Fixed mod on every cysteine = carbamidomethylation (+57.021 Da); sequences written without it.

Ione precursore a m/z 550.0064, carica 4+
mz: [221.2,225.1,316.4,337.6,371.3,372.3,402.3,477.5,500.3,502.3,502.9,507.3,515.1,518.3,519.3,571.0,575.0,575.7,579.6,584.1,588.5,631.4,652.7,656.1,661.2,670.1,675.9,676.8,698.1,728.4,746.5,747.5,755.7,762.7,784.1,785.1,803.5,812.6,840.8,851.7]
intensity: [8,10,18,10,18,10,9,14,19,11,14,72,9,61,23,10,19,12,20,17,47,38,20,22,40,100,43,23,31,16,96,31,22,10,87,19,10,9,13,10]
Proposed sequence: unidentified
Observed mass: 2195.996 Da

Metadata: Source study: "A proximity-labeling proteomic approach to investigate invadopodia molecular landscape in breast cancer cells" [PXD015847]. Organism: Homo sapiens. The sample: strain: MDA-MB-231; material: cells; extract: avidin pulldown of biotinylated proteins. Digestion: trypsin. Acquired on LTQ Orbitrap Velos. Fragment tolerance: 0.5 m/z.